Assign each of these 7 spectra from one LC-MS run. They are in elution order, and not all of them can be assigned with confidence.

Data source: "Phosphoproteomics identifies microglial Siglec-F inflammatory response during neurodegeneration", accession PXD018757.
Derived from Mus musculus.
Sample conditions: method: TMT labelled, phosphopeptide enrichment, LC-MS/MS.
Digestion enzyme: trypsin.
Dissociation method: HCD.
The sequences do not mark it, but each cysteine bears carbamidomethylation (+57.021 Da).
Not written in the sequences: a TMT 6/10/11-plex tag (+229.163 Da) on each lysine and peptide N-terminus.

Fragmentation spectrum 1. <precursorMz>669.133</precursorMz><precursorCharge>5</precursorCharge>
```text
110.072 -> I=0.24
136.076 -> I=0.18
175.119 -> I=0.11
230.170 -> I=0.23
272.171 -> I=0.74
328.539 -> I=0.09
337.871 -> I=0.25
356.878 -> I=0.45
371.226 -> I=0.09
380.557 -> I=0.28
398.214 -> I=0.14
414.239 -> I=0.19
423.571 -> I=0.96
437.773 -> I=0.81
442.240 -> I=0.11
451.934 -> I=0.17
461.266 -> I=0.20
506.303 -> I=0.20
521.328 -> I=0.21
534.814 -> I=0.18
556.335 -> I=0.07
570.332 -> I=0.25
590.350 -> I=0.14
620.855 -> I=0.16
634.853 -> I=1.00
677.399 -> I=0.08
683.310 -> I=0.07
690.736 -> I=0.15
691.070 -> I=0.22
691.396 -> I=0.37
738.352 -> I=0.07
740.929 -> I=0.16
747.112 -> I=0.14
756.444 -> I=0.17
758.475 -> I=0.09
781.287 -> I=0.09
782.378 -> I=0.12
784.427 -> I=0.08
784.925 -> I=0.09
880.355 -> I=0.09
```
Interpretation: AKTDHGAEIVYKS[+79.9663]PVVS[+79.9663]GDTS[+79.9663]PR (75%); alternatively AKTDHGAEIVYKS[+79.9663]PVVS[+79.9663]GDT[+79.9663]SPR (5%); alternatively AKTDHGAEIVY[+79.9663]KSPVVS[+79.9663]GDTS[+79.9663]PR (5%)
Protein match: Microtubule-associated protein tau (Mapt, P10637)
Protein positions: 676-698
Organism: Mus musculus
Measured neutral mass: 3340.629 Da
Fragment ions for the first candidate:
110.072	imm H
136.076	imm Y
175.119	y1
230.170	intact tag
272.171	y2
337.871	b5^3+
356.878	b6^3+
380.557	b7^3+
423.571	b8^3+
437.773	b4^2+
442.240	y4-H3PO4
461.266	b9^3+
506.303	b5^2+
521.328	int YK
534.814	b6^2+
570.332	b7^2+
634.853	b8^2+
691.396	b9^2+
740.929	b10^2+
781.287	y7-H3PO4
880.355	y8-H3PO4

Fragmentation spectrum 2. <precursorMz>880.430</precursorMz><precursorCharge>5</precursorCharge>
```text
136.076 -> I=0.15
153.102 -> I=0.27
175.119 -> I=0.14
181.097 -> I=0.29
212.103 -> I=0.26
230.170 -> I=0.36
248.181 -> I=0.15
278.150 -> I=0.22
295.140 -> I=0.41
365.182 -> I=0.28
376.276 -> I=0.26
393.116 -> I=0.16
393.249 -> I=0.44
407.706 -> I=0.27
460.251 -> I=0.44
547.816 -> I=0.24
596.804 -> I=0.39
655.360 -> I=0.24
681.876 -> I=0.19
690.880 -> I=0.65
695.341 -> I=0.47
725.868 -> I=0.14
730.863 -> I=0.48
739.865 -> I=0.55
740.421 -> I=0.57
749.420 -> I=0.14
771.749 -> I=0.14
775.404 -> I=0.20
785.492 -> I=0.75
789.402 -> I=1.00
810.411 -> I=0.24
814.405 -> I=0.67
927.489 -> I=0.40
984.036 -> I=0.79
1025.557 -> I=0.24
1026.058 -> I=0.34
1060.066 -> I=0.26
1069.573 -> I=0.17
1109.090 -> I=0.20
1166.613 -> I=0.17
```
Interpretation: EKS[+79.9663]PPDQSAVPNT[+79.9663]PPST[+79.9663]PVKLEEDLPQEPTSR (60%); alternatively EKS[+79.9663]PPDQSAVPNTPPS[+79.9663]T[+79.9663]PVKLEEDLPQEPTSR (25%); alternatively EKS[+79.9663]PPDQSAVPNT[+79.9663]PPS[+79.9663]TPVKLEEDLPQEPTSR (5%)
Protein match: Alpha-adducin (Add1, Q9QYC0)
Protein positions: 598-629
Organism: Mus musculus
Measured neutral mass: 4397.114 Da
Fragment ions for the first candidate:
175.119	y1
212.103	int PN
230.170	intact tag
393.116	int PNT[+79.9663]
393.249	b3-H3PO4^2+
407.706	y7^2+
460.251	y4
547.816	b6-H3PO4^2+
596.804	b6^2+
655.360	b8-H3PO4^2+
690.880	b9-H3PO4^2+
695.341	b8-H2O^2+
730.863	b9-H2O^2+
739.865	b9^2+
740.421	b10-H3PO4^2+
785.492	b3-H3PO4
789.402	b10^2+
810.411	y19^3+
814.405	y7
927.489	y8
984.036	y15^2+
1025.557	y16-H3PO4^2+
1026.058	y16-H3PO4^2+ iso1

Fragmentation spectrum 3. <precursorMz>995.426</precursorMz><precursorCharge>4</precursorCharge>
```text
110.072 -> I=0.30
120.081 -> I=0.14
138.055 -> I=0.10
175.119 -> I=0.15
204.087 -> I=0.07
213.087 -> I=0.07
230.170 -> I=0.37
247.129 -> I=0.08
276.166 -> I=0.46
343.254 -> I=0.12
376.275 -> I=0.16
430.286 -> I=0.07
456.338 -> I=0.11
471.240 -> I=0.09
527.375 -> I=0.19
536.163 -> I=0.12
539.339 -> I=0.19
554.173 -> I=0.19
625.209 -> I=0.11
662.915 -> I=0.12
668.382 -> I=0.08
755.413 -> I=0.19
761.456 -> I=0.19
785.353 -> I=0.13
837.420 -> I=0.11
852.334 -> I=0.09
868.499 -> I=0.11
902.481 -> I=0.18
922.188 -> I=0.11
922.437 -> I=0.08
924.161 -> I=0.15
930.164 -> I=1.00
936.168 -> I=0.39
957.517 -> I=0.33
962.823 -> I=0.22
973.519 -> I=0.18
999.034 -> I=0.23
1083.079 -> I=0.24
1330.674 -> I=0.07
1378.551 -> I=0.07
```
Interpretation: LLAPEDVKQS[+79.9663]PDEFCHSDFEDAS[+79.9663]QGS[+79.9663]DTR (35%); alternatively LLAPEDVKQS[+79.9663]PDEFCHS[+79.9663]DFEDAS[+79.9663]QGSDTR (25%); alternatively LLAPEDVKQS[+79.9663]PDEFCHS[+79.9663]DFEDASQGS[+79.9663]DTR (25%)
Protein match: BTB/POZ domain-containing protein KCTD16 (Kctd16, Q5DTY9)
Protein positions: 121-149
Organism: Mus musculus
Measured neutral mass: 3977.675 Da
Fragment ions for the first candidate:
110.072	imm H
120.081	imm F
175.119	y1
230.170	intact tag
276.166	y2
343.254	b1
456.338	b2
527.375	b3
662.915	b8^2+
761.456	b10-H3PO4^2+
868.499	b6

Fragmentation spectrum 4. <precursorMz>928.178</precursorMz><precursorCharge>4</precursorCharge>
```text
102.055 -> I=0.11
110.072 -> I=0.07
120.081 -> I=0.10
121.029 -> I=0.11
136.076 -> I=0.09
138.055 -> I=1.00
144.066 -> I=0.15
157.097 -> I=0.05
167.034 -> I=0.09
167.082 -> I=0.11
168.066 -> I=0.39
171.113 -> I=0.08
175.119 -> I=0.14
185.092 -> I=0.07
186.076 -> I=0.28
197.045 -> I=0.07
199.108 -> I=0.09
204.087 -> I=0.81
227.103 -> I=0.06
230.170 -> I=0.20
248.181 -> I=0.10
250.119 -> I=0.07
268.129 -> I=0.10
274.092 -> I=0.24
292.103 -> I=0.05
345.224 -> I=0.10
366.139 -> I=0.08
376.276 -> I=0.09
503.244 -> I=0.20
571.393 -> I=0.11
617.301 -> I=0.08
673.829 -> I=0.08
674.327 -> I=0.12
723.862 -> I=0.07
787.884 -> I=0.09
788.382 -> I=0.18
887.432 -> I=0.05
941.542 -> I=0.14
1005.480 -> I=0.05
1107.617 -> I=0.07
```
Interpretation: RDTSSNDINGGVEPT[+79.9663]PSTVST[+79.9663]PS[+79.9663]PSADLLGLR (20%); alternatively RDTSSNDINGGVEPT[+79.9663]PSTVS[+79.9663]TPS[+79.9663]PSADLLGLR (10%); alternatively RDTSSNDINGGVEPTPSTVS[+79.9663]T[+79.9663]PS[+79.9663]PSADLLGLR (10%); alternatively RDTSSNDINGGVEPTPS[+79.9663]TVST[+79.9663]PS[+79.9663]PSADLLGLR (10%)
Measured neutral mass: 3708.683 Da
Fragment ions for the first candidate:
102.055	imm E
175.119	y1
230.170	intact tag
345.224	y3
503.244	b7^2+
571.393	y5
673.829	b11^2+
674.327	b11^2+ iso1
787.884	b13^2+
941.542	y9
1005.480	b7
1107.617	y11-H3PO4

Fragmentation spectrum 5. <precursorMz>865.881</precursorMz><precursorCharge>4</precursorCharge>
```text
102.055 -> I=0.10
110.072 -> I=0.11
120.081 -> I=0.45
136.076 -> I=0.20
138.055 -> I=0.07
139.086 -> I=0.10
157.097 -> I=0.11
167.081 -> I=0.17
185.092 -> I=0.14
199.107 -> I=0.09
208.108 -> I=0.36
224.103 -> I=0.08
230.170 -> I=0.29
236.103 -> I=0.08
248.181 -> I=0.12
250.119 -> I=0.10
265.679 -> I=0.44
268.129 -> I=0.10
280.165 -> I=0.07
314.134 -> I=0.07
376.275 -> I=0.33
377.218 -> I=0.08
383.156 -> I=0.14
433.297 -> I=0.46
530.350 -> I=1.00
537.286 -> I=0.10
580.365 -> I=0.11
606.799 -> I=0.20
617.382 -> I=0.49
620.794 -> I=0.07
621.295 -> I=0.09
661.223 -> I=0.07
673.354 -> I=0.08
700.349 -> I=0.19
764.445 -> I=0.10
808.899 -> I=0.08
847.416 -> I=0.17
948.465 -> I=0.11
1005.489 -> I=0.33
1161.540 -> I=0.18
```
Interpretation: GYSYFTGSS[+79.9663]PPLS[+79.9663]PSTPSES[+79.9663]PTFSPGK (30%); alternatively GYSYFTGSS[+79.9663]PPLSPST[+79.9663]PSES[+79.9663]PTFSPGK (15%); alternatively GYSYFTGSS[+79.9663]PPLSPSTPSES[+79.9663]PT[+79.9663]FSPGK (10%); alternatively GYSYFTGSS[+79.9663]PPLSPSTPS[+79.9663]ES[+79.9663]PTFSPGK (5%)
Measured neutral mass: 3459.495 Da
Fragment ions for the first candidate:
102.055	imm E
120.081	imm F
136.076	imm Y
157.097	int PS-CO
167.081	int PS-H2O
185.092	int PS
199.107	int TP
230.170	intact tag
265.679	y3^2+
314.134	int PSE
376.275	y1
433.297	y2
530.350	y3
537.286	b3
617.382	y4
620.794	y9-H2O^2+
621.295	y9-H2O^2+ iso1
700.349	b4
764.445	y5
847.416	b5
948.465	b6
1005.489	b7
1161.540	b9-H3PO4

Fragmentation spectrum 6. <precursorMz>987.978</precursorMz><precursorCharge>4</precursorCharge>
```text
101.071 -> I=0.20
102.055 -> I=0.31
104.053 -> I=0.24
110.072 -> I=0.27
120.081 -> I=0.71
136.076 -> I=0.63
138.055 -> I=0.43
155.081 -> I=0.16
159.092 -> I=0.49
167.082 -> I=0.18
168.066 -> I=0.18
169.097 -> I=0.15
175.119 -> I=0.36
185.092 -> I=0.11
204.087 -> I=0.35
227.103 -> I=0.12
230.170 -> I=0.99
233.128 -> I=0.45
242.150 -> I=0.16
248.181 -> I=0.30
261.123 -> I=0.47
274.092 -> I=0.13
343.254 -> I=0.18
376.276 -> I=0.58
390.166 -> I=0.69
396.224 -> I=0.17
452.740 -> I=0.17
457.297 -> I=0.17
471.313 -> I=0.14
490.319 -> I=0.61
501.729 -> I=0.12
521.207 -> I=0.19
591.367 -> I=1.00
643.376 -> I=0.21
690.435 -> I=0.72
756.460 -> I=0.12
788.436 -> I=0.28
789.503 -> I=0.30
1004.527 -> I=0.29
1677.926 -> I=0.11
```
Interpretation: LQSTEFS[+79.9663]PSGSEAGS[+79.9663]PGLQIYPYEMLVVTNK at M+1 (40%); alternatively LQSTEFS[+79.9663]PS[+79.9663]GSEAGSPGLQIYPYEMLVVTNK at M+1 (15%); alternatively LQSTEFS[+79.9663]PSGS[+79.9663]EAGSPGLQIYPYEMLVVTNK at M+1 (10%); alternatively LQSTEFS[+79.9663]PSGSEAGSPGLQIYPY[+79.9663]EMLVVTNK at M+1 (10%)
Measured neutral mass: 3947.883 Da (M+1 peak)
Fragment ions for the first candidate:
101.071	imm Q
102.055	imm E
104.053	imm M
120.081	imm F
136.076	imm Y
155.081	int PG
167.082	int PS-H2O
185.092	int PS
230.170	intact tag
233.128	int YP-CO
242.150	int LQ
261.123	int YP
343.254	b1
376.276	y1
390.166	int PYE
396.224	int PGLQ
471.313	b2
490.319	y2
521.207	int PYEM
591.367	y3
690.435	y4
788.436	b5
789.503	y5
1004.527	b7-H3PO4

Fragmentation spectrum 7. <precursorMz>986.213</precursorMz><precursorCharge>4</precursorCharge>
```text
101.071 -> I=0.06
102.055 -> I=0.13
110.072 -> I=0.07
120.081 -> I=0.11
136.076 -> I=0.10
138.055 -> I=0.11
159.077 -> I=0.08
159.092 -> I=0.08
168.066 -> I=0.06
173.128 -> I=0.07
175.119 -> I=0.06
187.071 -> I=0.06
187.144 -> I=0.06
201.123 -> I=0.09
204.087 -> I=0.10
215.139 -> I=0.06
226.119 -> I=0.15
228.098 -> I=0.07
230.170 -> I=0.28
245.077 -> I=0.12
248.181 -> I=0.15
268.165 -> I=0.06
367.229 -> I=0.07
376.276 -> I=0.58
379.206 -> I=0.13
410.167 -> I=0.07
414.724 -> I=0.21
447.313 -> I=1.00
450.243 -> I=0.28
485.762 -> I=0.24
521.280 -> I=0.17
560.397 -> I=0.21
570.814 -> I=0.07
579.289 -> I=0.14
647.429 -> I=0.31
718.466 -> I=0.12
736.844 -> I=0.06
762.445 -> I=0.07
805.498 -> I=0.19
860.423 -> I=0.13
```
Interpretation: HLS[+79.9663]NVSS[+79.9663]TGSIDMVDS[+79.9663]PQLATLADEVSASLAK (20%); alternatively HLS[+79.9663]NVS[+79.9663]STGSIDMVDS[+79.9663]PQLATLADEVSASLAK (10%); alternatively HLS[+79.9663]NVSSTGS[+79.9663]IDMVDS[+79.9663]PQLATLADEVSASLAK (10%); alternatively HLS[+79.9663]NVSST[+79.9663]GSIDMVDS[+79.9663]PQLATLADEVSASLAK (5%)
Measured neutral mass: 3940.823 Da
Fragment ions for the first candidate:
101.071	imm Q
102.055	imm E
110.072	imm H
159.077	int TG
173.128	int SI-CO
187.071	int AD
187.144	int TL-CO
201.123	int SI
215.139	int TL
226.119	int PQ
230.170	intact tag
245.077	int DE
367.229	b1
376.276	y1
447.313	y2
560.397	y3
647.429	y4
718.466	y5
762.445	b5-H3PO4
805.498	y6
860.423	b5